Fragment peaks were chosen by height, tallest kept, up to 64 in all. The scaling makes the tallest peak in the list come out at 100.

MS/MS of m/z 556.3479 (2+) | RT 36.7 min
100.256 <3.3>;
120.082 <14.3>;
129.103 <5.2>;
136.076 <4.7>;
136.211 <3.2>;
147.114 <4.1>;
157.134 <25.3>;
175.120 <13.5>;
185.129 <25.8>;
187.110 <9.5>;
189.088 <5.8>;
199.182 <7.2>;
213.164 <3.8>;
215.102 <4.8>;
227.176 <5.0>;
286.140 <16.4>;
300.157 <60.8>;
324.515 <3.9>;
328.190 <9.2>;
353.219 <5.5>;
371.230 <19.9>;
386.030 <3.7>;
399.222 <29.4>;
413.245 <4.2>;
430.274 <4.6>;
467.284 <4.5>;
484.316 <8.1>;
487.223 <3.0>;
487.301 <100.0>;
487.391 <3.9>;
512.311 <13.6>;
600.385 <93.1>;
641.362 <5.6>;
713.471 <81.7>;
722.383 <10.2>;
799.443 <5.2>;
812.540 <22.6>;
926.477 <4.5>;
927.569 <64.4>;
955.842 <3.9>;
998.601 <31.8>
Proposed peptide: IADVLLGALAR (99%)
Theoretical neutral mass: 1110.6761 Da
Precursor error: +4.6 ppm
Share of listed intensity explained: 86%
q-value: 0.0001
Protein: N-methylhydantoinase B (SAMN02745219_00377, A0A1M6BBF4)
Position in protein: 345-355
Observed mass: 1110.681 Da
Order taken from the database: A8-A10
What each peak is:
ion	m/z
a2	157.134
y1	175.120
b2	185.129
int(DV-CO)	187.110
int(LL-CO)	199.182
int(DV)	215.102
int(LL)	227.176
int(ADV)	286.140
b3	300.157
int(DVL)	328.190
a4	371.230
b4	399.222
y4	430.274
a5	484.316
y5	487.301
b5	512.311
y6	600.385
y7	713.471
y8	812.540
y9	927.569
y10	998.601

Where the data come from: Source species: Desulfofundulus sp. TPOSR. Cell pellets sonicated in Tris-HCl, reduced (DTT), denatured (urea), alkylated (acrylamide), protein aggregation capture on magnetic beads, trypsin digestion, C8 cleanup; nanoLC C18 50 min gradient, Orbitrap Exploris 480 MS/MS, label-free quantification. Sample conditions: strain: TPOSR (DSM 110707); genome: GCF_011393055.1; material: cells; treatment: lactate (20 mM) as electron donor; time: mid-exponential phase. Digest: trypsin. Fragmentation: HCD; instrument: Orbitrap Exploris 480.